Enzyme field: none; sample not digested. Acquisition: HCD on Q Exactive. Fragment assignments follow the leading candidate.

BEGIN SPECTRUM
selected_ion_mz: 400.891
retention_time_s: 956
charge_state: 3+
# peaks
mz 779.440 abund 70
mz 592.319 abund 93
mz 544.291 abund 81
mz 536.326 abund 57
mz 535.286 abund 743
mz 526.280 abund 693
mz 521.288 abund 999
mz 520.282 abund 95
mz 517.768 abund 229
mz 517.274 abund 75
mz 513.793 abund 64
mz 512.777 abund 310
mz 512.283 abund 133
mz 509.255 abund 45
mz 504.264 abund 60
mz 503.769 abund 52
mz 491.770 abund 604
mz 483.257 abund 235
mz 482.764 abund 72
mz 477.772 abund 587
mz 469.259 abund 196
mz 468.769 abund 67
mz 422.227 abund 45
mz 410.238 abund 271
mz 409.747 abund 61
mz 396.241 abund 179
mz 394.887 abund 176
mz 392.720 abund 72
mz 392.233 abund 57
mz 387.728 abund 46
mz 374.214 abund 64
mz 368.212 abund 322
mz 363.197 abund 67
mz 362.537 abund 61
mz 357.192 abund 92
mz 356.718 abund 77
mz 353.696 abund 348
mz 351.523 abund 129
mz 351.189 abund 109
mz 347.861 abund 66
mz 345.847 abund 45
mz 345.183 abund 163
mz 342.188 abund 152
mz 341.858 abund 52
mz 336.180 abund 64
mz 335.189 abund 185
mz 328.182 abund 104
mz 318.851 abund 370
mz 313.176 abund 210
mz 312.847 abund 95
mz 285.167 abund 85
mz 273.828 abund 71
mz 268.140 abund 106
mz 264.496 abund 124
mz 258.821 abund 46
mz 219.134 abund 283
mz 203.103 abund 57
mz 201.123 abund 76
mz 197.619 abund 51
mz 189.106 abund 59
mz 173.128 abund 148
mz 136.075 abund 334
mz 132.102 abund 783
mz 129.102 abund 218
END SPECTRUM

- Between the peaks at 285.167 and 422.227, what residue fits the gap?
  The residue matching the gap of 137.060 is histidine (H), residue mass 137.059.

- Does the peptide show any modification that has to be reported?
  The answer is no.

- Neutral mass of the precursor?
  Taking the proton mass 1.00728 off the m/z and then multiplying by 3 gives 1199.651 Da.

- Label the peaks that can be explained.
    132.102 y1 +L
  219.134 y2 +S
  779.440 y6
  285.167 b2 +QR
  422.227 b3 +H
  353.696 b5^2 +QR
  410.238 b6^2 +L
  491.770 b7^2 +Y
  535.286 b8^2 +S
  201.123 y2-H2O
  268.140 b2-NH3
  203.103 b3-NH3^2
  345.183 b5-NH3^2
  482.764 b7-H2O^2
  483.257 b7-NH3^2
  526.280 b8-H2O^2
  394.887 parent-H2O^3
  136.075 imm Y

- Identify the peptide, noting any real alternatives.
  QRHQRLYSL (prob. 0.99)

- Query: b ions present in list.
  b2, b3, b5, b6, b7 and b8.